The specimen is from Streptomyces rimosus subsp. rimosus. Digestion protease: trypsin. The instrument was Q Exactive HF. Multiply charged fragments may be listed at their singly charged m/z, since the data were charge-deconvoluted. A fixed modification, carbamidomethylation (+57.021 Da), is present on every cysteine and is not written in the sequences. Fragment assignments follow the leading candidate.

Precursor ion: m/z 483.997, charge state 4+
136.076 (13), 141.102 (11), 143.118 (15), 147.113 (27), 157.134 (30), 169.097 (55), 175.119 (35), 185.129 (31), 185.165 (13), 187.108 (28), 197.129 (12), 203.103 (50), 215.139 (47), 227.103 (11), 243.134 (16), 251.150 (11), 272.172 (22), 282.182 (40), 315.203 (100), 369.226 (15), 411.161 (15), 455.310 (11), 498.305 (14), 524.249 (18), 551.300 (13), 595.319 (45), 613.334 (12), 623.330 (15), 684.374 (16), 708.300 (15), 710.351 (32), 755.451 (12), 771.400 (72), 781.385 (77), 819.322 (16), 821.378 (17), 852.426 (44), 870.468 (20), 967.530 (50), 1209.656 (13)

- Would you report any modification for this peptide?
  No modification to report.

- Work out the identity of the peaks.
  y1 147.113, y4 498.305, y5 613.334, y6 684.374, y7 771.400, y8 870.468, y11 1209.656, b2 243.134, b7 821.378, y5-18 595.319, a2 215.139, int(SADH) 411.161

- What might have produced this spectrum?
  1. IESEQHPEIVSADHLTK [near certain, 99%]

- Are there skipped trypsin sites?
  There are none.